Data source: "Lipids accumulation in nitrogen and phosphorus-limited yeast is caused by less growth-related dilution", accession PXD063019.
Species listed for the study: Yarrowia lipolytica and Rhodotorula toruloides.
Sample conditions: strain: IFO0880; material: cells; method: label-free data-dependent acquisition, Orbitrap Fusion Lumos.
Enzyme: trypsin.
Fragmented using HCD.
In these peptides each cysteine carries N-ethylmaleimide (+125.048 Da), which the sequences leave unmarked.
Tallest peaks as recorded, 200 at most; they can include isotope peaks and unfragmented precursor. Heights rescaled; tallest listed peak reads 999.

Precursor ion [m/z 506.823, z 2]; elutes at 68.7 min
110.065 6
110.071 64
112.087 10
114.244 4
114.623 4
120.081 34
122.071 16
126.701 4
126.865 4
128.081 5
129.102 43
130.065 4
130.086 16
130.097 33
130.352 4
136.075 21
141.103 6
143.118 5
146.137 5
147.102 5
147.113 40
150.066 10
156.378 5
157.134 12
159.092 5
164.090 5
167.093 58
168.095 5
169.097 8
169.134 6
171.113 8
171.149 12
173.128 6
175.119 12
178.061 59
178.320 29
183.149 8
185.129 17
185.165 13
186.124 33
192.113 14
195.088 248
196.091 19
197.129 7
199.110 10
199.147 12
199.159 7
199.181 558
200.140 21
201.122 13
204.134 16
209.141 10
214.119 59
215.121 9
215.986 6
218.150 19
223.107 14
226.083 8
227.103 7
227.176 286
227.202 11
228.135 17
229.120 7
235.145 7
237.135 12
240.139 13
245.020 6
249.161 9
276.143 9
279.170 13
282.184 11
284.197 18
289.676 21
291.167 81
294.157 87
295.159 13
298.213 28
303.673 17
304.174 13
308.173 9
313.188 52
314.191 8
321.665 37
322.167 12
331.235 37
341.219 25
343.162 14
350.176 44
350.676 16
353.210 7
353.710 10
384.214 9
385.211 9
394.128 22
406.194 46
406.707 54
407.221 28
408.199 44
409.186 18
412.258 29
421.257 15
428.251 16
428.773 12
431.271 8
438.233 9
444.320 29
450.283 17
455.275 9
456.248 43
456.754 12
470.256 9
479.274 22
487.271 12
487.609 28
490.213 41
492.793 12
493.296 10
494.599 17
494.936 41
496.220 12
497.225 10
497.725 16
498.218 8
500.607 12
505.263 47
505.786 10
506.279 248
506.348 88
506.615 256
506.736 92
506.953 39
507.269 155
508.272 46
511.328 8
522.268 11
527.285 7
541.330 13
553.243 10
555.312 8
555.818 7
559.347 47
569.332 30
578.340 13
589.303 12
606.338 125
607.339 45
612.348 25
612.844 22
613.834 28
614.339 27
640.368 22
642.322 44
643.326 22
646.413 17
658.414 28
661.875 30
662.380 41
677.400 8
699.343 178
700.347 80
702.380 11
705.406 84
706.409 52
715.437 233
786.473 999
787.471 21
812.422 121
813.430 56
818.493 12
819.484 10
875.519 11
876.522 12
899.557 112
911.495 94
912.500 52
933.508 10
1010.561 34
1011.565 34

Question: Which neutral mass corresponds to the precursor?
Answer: The value is 1011.631 Da, the product of (m/z − 1.00728) and 2.

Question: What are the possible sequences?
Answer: LLAGVDILAK (prob. 0.99)

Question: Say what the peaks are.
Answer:
m/z 147.113: y1
m/z 218.150: y2
m/z 331.235: y3
m/z 444.320: y4
m/z 559.347: y5
m/z 658.414: y6
m/z 715.437: y7
m/z 786.473: y8
m/z 899.557: y9
m/z 450.283: y9++
m/z 227.176: b2
m/z 298.213: b3
m/z 569.332: b6
m/z 129.102: y1-H2O
m/z 130.086: y1-NH3
m/z 200.140: y2-H2O
m/z 201.122: y2-NH3
m/z 541.330: y5-H2O
m/z 199.181: a2
m/z 157.134: int. LA-CO
m/z 185.129: int. LA
m/z 228.135: int. AGV
m/z 229.120: int. DI
m/z 341.219: int. LAGV
m/z 343.162: int. AGVD
m/z 385.211: int. GVDI
m/z 787.471: y8 isotope

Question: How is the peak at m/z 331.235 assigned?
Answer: m/z 331.235 = y3; the last 3 residues (LAK), charge 1+.

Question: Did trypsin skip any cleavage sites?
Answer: Missed sites: 0.

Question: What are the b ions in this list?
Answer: b2, b3 and b6.

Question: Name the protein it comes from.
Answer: Chaperonin Cpn60/TCP-1 family (Rt10032_c09g3868, A0A511KHJ6, Rhodotorula toruloides), residues 70 to 79 (shared; other genes: 3).